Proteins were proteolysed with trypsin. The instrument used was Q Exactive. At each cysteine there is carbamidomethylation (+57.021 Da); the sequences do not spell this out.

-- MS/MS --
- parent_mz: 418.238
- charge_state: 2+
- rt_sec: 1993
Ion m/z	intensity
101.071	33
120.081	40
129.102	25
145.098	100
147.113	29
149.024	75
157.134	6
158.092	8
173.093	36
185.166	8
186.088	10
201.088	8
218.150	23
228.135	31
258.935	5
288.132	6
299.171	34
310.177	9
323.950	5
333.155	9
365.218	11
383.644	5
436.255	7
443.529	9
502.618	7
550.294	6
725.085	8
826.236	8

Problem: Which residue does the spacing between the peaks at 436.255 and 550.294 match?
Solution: Delta = 114.039; match: asparagine (N) (residue mass 114.043).

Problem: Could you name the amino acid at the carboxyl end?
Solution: Lysine, symbol K.

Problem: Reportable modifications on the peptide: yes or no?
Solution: No reportable modification.

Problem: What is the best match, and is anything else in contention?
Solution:
1. TALNAFAK [99%]

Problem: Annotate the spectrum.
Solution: 147.113 [y1]; 218.150 [y2]; 365.218 [y3]; 436.255 [y4]; 550.294 [y5]; 173.093 [b2]; 129.102 [y1-H2O]; 145.098 [a2]; 158.092 [NA-CO internal]; 186.088 [NA internal]; 228.135 [LN internal]; 299.171 [ALN internal]; 333.155 [NAF internal]; 120.081 [immonium F]